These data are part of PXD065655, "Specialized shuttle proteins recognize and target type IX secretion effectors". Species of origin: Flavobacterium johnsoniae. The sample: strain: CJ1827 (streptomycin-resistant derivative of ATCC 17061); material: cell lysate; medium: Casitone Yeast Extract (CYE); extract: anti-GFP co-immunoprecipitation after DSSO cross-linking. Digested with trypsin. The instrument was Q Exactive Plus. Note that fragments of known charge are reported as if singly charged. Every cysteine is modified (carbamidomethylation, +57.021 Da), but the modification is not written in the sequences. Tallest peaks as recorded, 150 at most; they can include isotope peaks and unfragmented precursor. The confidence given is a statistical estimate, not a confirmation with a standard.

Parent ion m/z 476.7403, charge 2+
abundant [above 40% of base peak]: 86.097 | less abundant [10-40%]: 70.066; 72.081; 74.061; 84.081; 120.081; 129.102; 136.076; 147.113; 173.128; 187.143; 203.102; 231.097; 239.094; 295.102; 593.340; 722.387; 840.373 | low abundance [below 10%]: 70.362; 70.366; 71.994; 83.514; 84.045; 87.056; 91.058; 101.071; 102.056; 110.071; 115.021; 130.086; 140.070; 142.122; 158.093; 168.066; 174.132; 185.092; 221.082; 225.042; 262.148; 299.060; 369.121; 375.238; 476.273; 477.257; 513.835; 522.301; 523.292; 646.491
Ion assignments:
262.148,y(2)
375.238,y(3)
522.301,y(4)
593.340,y(5)
722.387,y(6)
231.097,b(2)
158.093,y(1)-NH3
74.061,a(1)
203.102,a(2)
84.045,Imm-E-H2O
86.097,Imm-L/I
102.056,Imm-E
120.081,Imm-F
Sequence: TEEAFISR 99%
Precursor error: -0.1 ppm; Taxon: Flavobacterium johnsoniae; Precursor neutral mass: 951.466 Da; Residues whose order the peaks leave open: T1-E2, S7-R8